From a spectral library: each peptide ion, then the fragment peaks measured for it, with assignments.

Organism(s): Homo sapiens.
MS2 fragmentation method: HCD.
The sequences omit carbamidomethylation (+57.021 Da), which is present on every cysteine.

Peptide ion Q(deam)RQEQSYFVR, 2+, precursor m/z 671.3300
picco 1167.548 int. 13 b9
picco 1139.545 int. 21 a9
picco 1068.474 int. 33 b8
picco 1056.515 int. 39 y8
picco 1041.497 int. 13
picco 1040.478 int. 19 a8
picco 1038.500 int. 12 y8-H2O
picco 1022.472 int. 10
picco 939.436 int. 4
picco 928.452 int. 23 y7
picco 921.405 int. 23 b7
picco 893.415 int. 10 a7
picco 844.419 int. 9
picco 799.413 int. 34 y6
picco 782.386 int. 8 y6-NH3
picco 758.345 int. 11 b6
picco 740.335 int. 10 b6-H2O
picco 662.824 int. 100 precursor-NH3(2+)
picco 662.326 int. 83 precursor-H2O(2+)
picco 656.320 int. 4
picco 654.315 int. 13 y5-NH3
picco 653.320 int. 9
picco 643.318 int. 4
picco 618.322 int. 5
picco 606.811 int. 77 y9(2+)
picco 598.301 int. 15 y9-NH3(2+)
picco 584.317 int. 22 y4
picco 543.255 int. 26 b4
picco 526.231 int. 5 b4-NH3
picco 520.256 int. 4
picco 515.258 int. 5 a4
picco 508.211 int. 5
picco 421.256 int. 18 y3
picco 414.211 int. 5 b3
picco 404.231 int. 16 y3-NH3
picco 398.172 int. 14 internal-SYF
picco 379.171 int. 9
picco 323.208 int. 4
picco 289.161 int. 8
picco 286.151 int. 22 b2
picco 274.187 int. 13 y2
picco 269.124 int. 32 b2-NH3
picco 268.140 int. 12 b2-H2O
picco 262.151 int. 8
picco 258.108 int. 8 internal-QE
picco 257.161 int. 14 y2-NH3
picco 251.117 int. 14
picco 247.144 int. 9 internal-FV
picco 227.102 int. 9
picco 226.155 int. 12
picco 226.120 int. 4
picco 223.108 int. 5
picco 219.149 int. 9 internal-FV-CO
picco 209.092 int. 9
picco 181.097 int. 10
picco 175.119 int. 89 y1
picco 158.093 int. 16 y1-NH3
picco 157.109 int. 7 y1-H2O
picco 142.098 int. 10
picco 136.076 int. 12 imm Y
picco 129.103 int. 17
picco 120.081 int. 23 imm F
picco 116.071 int. 7
picco 115.088 int. 4
Confidence: 99%